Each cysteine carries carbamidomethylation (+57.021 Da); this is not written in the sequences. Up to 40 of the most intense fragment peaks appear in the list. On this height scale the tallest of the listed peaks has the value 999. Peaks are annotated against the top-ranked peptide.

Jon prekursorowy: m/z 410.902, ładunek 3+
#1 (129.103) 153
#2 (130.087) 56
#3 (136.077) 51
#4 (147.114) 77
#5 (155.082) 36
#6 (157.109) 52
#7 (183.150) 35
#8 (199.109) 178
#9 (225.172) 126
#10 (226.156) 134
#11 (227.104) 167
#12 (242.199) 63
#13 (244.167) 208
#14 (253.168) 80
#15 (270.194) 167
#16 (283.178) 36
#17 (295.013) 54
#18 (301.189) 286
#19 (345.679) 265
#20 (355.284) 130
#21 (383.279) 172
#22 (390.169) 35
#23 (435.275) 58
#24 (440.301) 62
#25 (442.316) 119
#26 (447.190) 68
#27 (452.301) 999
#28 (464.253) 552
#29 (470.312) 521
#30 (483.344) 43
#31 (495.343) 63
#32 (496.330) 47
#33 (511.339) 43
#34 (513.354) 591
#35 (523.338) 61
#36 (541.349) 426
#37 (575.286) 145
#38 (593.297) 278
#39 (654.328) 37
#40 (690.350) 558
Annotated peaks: [(147.114, "y1"), (244.167, "y2"), (301.189, "y3"), (464.253, "y4"), (593.297, "y5"), (690.350, "y6"), (345.679, "y6^2"), (270.194, "b2"), (383.279, "b3"), (470.312, "b4"), (541.349, "b5"), (129.103, "y1-H2O"), (130.087, "y1-NH3"), (226.156, "y2-H2O"), (283.178, "y3-H2O"), (575.286, "y5-H2O"), (253.168, "b2-NH3"), (452.301, "b4-H2O"), (523.338, "b5-H2O"), (242.199, "a2"), (355.284, "a3"), (442.316, "a4"), (513.354, "a5"), (155.082, "internal-GP"), (199.109, "internal-PE-CO"), (227.104, "internal-PE"), (390.169, "internal-PEY"), (447.190, "internal-PEYG"), (136.077, "Imm-Y")]
Top hit: RLLSAPEYGPK
Estimated confidence: 0.99
Modified residues: none
Chemical formula: C56H91N15O16
Bond coverage: 9 of 10
Taxon: Homo sapiens

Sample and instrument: The biological source of the sample is Homo sapiens. The experiment used HCD for fragmentation.